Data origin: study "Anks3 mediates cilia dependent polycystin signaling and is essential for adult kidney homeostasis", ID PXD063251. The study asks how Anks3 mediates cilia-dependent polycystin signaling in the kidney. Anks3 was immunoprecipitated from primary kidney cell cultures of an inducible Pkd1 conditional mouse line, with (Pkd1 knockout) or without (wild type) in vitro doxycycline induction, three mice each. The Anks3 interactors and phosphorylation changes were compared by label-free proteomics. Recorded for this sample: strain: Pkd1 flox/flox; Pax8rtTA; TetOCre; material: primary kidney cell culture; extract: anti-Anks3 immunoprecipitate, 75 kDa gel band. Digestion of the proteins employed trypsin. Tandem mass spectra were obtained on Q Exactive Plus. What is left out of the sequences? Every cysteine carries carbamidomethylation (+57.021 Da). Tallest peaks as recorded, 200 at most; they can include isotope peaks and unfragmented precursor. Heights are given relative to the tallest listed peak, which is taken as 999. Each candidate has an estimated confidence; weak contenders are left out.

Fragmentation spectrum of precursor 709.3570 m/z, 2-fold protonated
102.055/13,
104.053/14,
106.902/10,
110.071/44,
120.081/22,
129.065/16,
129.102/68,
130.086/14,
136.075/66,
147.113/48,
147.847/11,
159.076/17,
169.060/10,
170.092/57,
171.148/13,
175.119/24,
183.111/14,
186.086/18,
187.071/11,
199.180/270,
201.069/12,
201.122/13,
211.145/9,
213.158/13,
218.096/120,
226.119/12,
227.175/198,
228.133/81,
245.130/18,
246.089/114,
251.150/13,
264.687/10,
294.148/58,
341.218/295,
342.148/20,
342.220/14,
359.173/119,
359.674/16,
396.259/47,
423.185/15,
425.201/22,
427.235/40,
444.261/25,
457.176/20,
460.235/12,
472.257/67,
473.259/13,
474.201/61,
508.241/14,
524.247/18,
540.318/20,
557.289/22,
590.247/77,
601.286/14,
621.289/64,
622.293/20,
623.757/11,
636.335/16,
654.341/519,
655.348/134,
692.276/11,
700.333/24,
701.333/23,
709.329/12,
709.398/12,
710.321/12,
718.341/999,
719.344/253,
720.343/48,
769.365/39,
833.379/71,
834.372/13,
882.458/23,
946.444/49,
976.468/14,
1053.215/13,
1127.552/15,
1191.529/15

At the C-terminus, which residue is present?
The residue is lysine (K).

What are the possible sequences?
ILNMLDPPTEM(+15.99)K [99%]

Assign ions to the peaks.
- imm(E), 102.06
- imm(M), 104.05
- y1-H2O, 129.10
- y1-NH3, 130.09
- y1, 147.11
- a2, 199.18
- int. NM-CO, 218.10
- b2, 227.18
- int. LN, 228.13
- int. ML, 245.13
- int. NM, 246.09
- y2, 294.15
- b3, 341.22
- b3+i, 342.22
- int. LNM, 359.17
- y3, 423.19
- int. PPTE, 425.20
- a4, 444.26
- y4-CH4SO, 460.24
- b4, 472.26
- b4+i, 473.26
- int. NMLD, 474.20
- y5-CH4SO, 557.29
- y5, 621.29
- y5+i, 622.29
- y6-CH4SO, 654.34
- y6-CH4SO+i, 655.35
- y6-H2O, 700.33
- y6, 718.34
- y6+i, 719.34
- y6+2i, 720.34
- y7-CH4SO, 769.37
- y7, 833.38
- y8-CH4SO, 882.46
- y8, 946.44
- y10, 1191.53

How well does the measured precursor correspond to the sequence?
Referenced to the computed m/z of 709.3569, the error is +0.1 ppm.